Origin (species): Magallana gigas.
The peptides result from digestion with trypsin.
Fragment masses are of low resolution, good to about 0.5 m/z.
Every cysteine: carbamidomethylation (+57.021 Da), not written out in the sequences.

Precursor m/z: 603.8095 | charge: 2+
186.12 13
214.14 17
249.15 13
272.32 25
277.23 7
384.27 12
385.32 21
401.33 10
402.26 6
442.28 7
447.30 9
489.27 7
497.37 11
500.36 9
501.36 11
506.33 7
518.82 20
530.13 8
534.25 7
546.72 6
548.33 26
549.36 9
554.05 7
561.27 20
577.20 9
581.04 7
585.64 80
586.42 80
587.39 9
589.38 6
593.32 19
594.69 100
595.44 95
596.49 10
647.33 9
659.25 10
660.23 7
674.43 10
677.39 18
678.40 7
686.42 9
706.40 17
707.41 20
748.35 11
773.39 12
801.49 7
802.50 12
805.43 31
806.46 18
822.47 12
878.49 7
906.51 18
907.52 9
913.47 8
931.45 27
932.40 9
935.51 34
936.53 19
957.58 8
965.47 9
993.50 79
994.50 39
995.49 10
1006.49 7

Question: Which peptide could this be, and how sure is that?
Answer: NVSTGAEYPIR
Confidence: 0.98
Other possibilities: none found

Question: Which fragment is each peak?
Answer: 594.69 prec-H2O++, 993.50 y_9+, 994.50 y_9+ isotope, 805.43 y_7+, 548.33 y_4+, 385.32 y_3+, 806.46 y_7+ isotope, 677.39 y_5+, 906.51 y_8+, 214.14 b_2+, 186.12 a_2+, 384.27 b_4-H2O+, 822.47 b_8+, 497.37 y_9++, 748.35 y_6+, 659.25 b_7+, 549.36 y_4+ isotope, 907.52 y_8+ isotope, 678.40 y_5+ isotope, 442.28 b_5-NH3+, 546.72 y_10++, 402.26 b_4+

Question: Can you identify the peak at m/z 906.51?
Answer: The peak at m/z 906.51 belongs to y_8+, i.e. the last 8 residues (TGAEYPIR), charge 1+.

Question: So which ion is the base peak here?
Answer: m/z 594.69 corresponds to prec-H2O++, i.e. the whole peptide after loss of water.